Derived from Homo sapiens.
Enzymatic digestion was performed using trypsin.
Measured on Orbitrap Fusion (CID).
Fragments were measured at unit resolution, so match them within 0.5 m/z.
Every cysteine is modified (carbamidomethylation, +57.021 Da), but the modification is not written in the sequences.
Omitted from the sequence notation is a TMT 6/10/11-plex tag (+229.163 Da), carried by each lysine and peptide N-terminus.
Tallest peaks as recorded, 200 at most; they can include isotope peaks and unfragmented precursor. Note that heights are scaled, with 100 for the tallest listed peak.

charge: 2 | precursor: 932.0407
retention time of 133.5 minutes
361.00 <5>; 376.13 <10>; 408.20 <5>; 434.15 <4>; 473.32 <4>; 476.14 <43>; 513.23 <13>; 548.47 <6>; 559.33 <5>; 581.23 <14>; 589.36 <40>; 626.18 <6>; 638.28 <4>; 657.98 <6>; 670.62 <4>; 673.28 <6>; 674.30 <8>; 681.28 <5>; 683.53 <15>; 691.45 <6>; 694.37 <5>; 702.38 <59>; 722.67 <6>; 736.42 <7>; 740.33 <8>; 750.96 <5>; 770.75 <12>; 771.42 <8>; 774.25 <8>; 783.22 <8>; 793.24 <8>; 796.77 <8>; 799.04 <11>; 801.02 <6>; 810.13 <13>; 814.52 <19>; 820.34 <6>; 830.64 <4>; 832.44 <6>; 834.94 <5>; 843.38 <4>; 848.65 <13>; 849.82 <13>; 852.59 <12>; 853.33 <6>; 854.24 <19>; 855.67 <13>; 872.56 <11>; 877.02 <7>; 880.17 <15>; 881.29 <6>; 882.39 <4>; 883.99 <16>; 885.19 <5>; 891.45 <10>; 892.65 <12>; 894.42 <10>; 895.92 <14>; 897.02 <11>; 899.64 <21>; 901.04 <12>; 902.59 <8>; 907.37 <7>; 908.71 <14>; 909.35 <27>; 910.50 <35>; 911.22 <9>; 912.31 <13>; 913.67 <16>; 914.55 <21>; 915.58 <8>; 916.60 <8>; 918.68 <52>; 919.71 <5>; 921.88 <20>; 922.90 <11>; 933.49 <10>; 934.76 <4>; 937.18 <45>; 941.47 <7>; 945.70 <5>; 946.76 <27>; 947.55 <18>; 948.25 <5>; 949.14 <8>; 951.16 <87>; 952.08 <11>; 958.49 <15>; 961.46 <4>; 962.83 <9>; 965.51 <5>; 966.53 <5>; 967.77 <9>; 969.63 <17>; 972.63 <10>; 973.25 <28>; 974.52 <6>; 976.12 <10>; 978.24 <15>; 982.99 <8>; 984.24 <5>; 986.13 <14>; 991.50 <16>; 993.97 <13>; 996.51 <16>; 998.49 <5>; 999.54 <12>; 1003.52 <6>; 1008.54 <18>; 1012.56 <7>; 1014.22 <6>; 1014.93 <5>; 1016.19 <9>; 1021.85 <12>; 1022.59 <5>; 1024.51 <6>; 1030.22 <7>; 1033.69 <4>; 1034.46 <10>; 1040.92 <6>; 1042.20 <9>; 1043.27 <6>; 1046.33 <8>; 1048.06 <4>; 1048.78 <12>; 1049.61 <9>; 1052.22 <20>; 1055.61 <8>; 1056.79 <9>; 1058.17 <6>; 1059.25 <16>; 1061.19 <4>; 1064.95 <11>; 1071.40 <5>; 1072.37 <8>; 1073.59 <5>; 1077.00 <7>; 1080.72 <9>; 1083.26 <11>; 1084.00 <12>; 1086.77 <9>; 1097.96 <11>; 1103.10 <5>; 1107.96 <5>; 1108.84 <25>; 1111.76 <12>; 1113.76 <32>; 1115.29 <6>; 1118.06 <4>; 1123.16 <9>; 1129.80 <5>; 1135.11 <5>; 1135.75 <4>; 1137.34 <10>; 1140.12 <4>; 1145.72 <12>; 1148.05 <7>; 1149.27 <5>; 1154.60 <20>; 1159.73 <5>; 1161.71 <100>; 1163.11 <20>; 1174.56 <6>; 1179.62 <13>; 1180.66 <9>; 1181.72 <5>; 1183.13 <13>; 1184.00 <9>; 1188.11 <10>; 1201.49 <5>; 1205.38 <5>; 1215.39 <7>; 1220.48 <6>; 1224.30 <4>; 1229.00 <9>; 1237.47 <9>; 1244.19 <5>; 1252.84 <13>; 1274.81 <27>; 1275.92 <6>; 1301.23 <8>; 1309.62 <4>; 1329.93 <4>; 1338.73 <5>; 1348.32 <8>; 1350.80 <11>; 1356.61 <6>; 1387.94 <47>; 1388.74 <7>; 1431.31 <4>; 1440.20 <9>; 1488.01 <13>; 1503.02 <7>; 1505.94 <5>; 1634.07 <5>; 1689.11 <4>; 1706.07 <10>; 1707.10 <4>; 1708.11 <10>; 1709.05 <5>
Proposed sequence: MDLLPLHMGLHK
Certainty: firm, 99%
Precursor error: -0.4 ppm
Backbone bonds with an ion: 6 of 11
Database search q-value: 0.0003
Protein: Protein-glutamine gamma-glutamyltransferase 2 (TGM2, P21980)
Residues: 652-663
Species: Homo sapiens
Fragment annotation:
- y(2), 513.23
- y(4), 683.53
- y(5), 814.52
- y(8), 1161.71
- y(9), 1274.81
- y(10), 1387.94
- b(3), 589.36
- b(4), 702.38
- b(10), 1350.80
- a(5), 771.42
- b(2) or y(6)^2+, 476.14
- y(9) iso1, 1275.92